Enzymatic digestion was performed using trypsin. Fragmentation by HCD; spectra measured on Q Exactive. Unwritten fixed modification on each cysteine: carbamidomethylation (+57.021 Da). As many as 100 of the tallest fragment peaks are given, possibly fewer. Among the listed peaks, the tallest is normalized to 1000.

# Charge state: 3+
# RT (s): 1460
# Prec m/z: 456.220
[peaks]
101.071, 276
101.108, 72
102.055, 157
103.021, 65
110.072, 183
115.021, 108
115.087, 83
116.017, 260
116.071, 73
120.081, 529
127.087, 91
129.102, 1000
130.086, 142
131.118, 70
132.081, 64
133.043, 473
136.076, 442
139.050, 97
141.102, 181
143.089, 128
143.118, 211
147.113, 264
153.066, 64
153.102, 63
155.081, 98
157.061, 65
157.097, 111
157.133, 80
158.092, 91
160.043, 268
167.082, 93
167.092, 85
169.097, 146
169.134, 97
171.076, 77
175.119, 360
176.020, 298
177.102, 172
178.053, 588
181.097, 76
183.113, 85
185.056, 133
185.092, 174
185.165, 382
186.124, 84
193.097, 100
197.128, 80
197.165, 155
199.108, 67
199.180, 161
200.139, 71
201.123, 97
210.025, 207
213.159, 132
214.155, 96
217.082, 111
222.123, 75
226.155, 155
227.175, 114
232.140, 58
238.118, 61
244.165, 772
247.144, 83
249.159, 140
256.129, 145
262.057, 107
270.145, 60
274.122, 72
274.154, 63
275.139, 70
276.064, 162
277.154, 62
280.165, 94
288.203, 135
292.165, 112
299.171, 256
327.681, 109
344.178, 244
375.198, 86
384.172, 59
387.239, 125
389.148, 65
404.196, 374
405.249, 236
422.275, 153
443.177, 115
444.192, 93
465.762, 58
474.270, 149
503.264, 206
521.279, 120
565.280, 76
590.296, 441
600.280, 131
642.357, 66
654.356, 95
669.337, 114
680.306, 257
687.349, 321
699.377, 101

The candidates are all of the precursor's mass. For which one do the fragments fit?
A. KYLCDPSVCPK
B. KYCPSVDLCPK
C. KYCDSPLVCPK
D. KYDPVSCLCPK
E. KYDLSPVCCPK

The answer is KYLCDPSVCPK, option A.

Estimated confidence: 99%
Explained peaks: {"147.11": "y1 +K", "244.17": "y2 +P", "404.20": "y3 +C", "503.26": "y4 +V", "590.30": "y5 +S", "687.35": "y6 +P", "344.18": "y6++", "292.17": "b2 +KY", "405.25": "b3 +L", "565.28": "b4 +C", "680.31": "b5 +D", "129.10": "y1-H2O", "130.09": "y1-NH3", "226.16": "y2-H2O", "669.34": "y6-H2O", "274.15": "b2-H2O", "275.14": "b2-NH3", "387.24": "b3-H2O", "101.11": "a1", "389.15": "int. LCD", "444.19": "int. PSVC", "133.04": "imm(C(cam))", "136.08": "imm(Y)"}